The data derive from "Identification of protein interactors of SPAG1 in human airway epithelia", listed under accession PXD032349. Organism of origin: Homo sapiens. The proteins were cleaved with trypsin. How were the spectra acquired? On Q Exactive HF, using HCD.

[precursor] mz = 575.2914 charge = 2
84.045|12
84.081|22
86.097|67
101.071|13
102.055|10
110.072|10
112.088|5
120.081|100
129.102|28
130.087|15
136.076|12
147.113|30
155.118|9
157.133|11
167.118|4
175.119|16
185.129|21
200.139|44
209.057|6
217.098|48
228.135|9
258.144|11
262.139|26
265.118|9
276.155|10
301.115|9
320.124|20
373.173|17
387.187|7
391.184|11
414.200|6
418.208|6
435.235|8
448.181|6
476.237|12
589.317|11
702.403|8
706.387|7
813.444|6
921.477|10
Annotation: y1 +K at 147.113, y2 +E at 276.155, y4 +AE at 476.237, y5 +L at 589.317, y6 +L at 702.403, b2 +(+57.02)-FD at 320.124, b3 +Q at 448.181, y1-H2O at 129.102, y1-NH3 at 130.087, y2-H2O at 258.144, y3-H2O at 387.187, int. LA-CO at 157.133, int. LA at 185.129, imm E-H2O at 84.045, imm K-NH3 at 84.081, imm L/I at 86.097, imm Q at 101.071, imm E at 102.055, imm F at 120.081
Top hit: (+57.02)-FDQLLAEEK, probability 0.60; or FD(+57.02)QLLAEEK, probability 0.15; or none of these, probability 0.25
Neutral mass: 1148.568 Da